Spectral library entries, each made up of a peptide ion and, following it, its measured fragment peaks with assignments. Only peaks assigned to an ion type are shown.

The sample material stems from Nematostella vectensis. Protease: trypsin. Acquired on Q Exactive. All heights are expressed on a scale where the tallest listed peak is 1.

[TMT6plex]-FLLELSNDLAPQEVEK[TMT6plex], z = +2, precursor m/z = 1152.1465
120.081|0.02 [immonium F]  226.118|0.09 [int. PQ]  230.169|1.00 [intact tag]
317.108|0.03 [int. SND]  349.242|0.17 [a1+]  355.159|0.13 [int. PQE]
376.274|0.53 [y1+]  377.237|0.61 [b1+]  430.192|0.03 [int. LSND]
454.228|0.06 [int. PQEV]  462.326|0.11 [a2+]  487.304|0.02 [y2-H2O+]
490.321|0.60 [b2+]  505.316|0.30 [y2+]  575.410|0.06 [a3+]
583.270|0.03 [int. PQEVE]  603.404|0.39 [b3+]  604.387|0.16 [y3+]
704.451|0.09 [a4+]  715.414|0.03 [y4-H2O+]  732.446|0.70 [b4+]
817.534|0.04 [a5+]  844.458|0.02 [y5-NH3+]  845.530|0.26 [b5+]
861.487|0.03 [y5+]  914.560|0.02 [b6-H2O+]  932.562|0.12 [b6+]
940.526|0.04 [y6-H2O+]  958.536|0.87 [y6+]  1011.561|0.02 [y7-H2O+]
1029.575|0.21 [y7+]  1046.606|0.05 [b7+]  1142.658|0.15 [y8+]
1144.611|0.03 [b8-NH3+]  1161.631|0.35 [b8+]  1246.718|0.03 [a9+]
1257.686|0.06 [y9+]  1274.715|0.16 [b9+]  1345.749|0.19 [b10+]
1371.728|0.04 [y10+]  1458.758|0.08 [y11+]  1571.837|0.05 [y12+]
Est. probability: 0.99

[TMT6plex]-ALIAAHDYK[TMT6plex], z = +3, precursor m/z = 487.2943
110.071|1.00 [immonium H]  181.108|0.04 [int. AH-CO]  209.102|0.03 [int. AH]
230.169|0.20 [intact tag]  253.092|0.09 [int. HD]  273.211|0.02 [a1+]
301.206|0.08 [b1+]  324.129|0.02 [int. AHD]  376.274|0.16 [y1+]
386.295|0.02 [a2+]  414.289|0.18 [b2+]  499.379|0.03 [a3+]
527.373|0.22 [b3+]  539.337|0.28 [y2+]  570.415|0.01 [a4+]
598.410|0.33 [b4+]  641.452|0.02 [a5+]  654.363|0.27 [y3+]
669.447|0.23 [b5+]  791.422|0.14 [y4+]  806.505|0.02 [b6+]
862.458|0.02 [y5+]  921.532|0.06 [b7+]  933.495|0.01 [y6+]
Est. probability: 0.99